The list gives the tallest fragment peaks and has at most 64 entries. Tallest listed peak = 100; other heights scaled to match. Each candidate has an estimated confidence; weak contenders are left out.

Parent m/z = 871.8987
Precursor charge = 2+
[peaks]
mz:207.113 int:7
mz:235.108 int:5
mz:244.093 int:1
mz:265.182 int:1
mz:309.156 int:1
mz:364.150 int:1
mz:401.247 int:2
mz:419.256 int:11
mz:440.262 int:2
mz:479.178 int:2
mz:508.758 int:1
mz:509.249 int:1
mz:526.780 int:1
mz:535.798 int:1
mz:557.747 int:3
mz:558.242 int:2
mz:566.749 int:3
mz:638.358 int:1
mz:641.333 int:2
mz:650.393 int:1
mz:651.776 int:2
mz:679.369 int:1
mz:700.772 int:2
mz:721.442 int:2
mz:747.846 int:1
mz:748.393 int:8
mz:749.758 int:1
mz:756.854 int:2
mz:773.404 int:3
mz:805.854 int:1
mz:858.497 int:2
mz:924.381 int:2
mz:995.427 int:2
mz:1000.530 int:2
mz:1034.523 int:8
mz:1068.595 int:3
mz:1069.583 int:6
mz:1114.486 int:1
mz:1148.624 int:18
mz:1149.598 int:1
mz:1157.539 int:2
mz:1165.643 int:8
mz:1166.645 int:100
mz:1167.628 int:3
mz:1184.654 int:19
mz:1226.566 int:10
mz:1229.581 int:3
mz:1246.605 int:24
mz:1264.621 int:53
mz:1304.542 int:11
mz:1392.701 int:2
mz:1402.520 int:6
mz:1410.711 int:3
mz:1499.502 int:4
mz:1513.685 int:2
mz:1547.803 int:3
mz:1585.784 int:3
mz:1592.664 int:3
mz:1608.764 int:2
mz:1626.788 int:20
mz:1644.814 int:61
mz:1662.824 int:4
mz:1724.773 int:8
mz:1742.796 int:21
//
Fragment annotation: a2 at 207.113 | b2 at 235.108 | y2 at 265.182 | internal-PPN at 309.156 | b3 at 364.150 | y4-H2O at 401.247 | y4 at 419.256 | b4 at 479.178 | y12-H3PO4++ at 641.333 | y6-H3PO4 at 650.393 | internal-PPNHAR(+6) at 679.369 | y7-H3PO4 at 721.442 | b14-H3PO4++ at 747.846 | y8-H3PO4 at 858.497 | b8 at 924.381 | b9 at 995.427 | y10-H3PO4 at 1069.583 | b10 at 1157.539 | y11-H3PO4 at 1166.645 | b11-H3PO4 at 1226.566 | y11-H2O at 1246.605 | y11 at 1264.621 | y13-H3PO4 at 1410.711 | b14 at 1592.664 | p at 1742.796
Suggested sequence: SFEDPPNHAR(+6)S(ph)PGNK(+4) - 99%
Modifications: a heavy SILAC label on R10, phosphorylation on S11 and a SILAC label on K15 | Molecular formula: C64[13C]6H102[2H]4N23O27P | Precursor mass error: +0.6 ppm | Share of listed intensity explained: 54% | Bond coverage: 9 of 14 | Protein match: DNA (cytosine-5)-methyltransferase 1 (DNMT1, P26358) | Position in protein: 1095-1109 | Observed mass: 1741.783 Da

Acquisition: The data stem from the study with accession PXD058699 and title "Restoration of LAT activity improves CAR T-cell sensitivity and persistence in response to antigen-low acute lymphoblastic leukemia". The sample derives from Homo sapiens. The protease here was trypsin. MS instrument: Q Exactive HF-X. Fragments with a clear isotope pattern were recalculated as singly charged ions.